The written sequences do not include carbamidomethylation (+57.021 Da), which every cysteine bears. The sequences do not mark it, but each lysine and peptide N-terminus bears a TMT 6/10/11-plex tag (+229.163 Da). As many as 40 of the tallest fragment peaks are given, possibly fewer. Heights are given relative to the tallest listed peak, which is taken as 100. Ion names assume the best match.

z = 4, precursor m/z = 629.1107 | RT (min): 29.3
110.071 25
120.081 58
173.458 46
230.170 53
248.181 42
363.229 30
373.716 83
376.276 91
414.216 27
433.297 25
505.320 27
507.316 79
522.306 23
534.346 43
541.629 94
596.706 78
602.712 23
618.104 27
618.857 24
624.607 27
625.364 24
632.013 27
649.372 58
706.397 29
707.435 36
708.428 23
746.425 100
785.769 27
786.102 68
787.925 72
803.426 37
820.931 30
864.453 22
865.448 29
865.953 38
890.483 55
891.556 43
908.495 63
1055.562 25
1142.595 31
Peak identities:
376.28,y1+ +K
507.32,y2+ +M
707.44,y4+ +SI
891.56,y6+ +LA
787.93,y12++
363.23,b4++
618.86,b9++
541.63,b12+++ +RDD
632.01,b15+++ +LAS
708.43,b4-NH3+
803.43,b12-NH3++
624.61,p-H2O++++
230.17,intact tag
Best match: RLPELTPAERDDLASIMK
Confidence: 0.90
Mods: only the fixed ones; Theoretical neutral mass: 2512.4089 Da; Precursor mass error: +1.9 ppm; Bond coverage: 8 of 17; Source protein: Galactose-1-phosphate uridylyltransferase (GALT, P07902); Position in protein: 263-280; Neutral mass: 2512.414 Da; Stretches of unproven order: R1-E4, L5-T6, P7-E9, R10-D12, L13-A14

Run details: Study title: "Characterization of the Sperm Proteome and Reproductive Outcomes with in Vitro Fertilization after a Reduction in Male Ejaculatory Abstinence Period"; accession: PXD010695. Sample species: Homo sapiens. Conditions of this sample: material: sperm from semen; clinical group: normal. Digested with trypsin. Instrument: Orbitrap Fusion; fragmentation: HCD.